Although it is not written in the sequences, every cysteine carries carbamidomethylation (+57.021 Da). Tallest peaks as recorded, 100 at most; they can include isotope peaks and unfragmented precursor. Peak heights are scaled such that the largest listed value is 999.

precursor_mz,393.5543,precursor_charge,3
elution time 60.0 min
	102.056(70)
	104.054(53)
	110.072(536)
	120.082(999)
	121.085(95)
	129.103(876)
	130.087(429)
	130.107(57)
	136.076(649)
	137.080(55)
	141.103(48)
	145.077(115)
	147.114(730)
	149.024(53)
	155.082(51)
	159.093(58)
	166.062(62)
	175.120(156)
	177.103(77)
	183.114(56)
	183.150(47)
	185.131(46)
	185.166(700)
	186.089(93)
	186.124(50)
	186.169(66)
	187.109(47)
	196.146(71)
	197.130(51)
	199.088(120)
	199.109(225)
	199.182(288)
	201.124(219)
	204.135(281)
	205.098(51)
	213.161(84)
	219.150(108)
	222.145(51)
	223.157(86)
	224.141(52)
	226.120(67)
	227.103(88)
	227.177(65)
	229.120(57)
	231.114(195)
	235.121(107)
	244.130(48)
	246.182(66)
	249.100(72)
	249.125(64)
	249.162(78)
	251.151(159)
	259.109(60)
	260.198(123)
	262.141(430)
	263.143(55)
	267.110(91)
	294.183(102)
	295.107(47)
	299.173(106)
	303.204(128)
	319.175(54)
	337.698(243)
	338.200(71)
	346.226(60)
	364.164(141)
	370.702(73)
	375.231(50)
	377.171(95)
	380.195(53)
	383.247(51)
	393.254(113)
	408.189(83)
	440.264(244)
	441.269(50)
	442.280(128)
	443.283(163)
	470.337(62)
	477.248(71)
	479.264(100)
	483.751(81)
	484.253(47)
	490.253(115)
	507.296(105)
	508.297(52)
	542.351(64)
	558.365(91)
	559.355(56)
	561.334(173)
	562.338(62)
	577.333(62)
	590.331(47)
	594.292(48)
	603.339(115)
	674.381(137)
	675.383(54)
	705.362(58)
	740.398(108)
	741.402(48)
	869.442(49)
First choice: VIPEHLLDDK
Conf.: almost certain, 99%
Chemical formula: C53H87N13O17; Calculated monoisotopic mass: 1177.6343 Da; Precursor error: +5.7 ppm; Intensity explained: 39%; Bonds covered: 8 of 9; Protein: S-adenosylmethionine synthase (SAM2, A0A1D8PF68); Position in protein: 220-229; Organism: Candida albicans
Peak assignments:
102.056,imm. E
110.072,imm. H
129.103,y1-H2O
130.087,y1-NH3
130.107,y1-H2O isotope
147.114,y1
185.166,a2
186.169,a2 isotope
213.161,b2
244.130,y2-H2O
262.141,y2
263.143,y2 isotope
364.164,int. PEH
370.702,y6^2
377.171,y3
380.195,int. EHL
477.248,int. IPEH
479.264,int. HLLD
483.751,y8^2
484.253,y8^2 isotope
490.253,y4
590.331,int. PEHLL
603.339,y5
705.362,int. PEHLLD
740.398,y6
741.402,y6 isotope
869.442,y7

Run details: The sample material stems from Candida albicans. Sample details: material: isolated mitochondria; extract: FASP trypsin digest. Digestion enzyme: trypsin. Recorded with HCD fragmentation (instrument: LTQ Orbitrap Elite).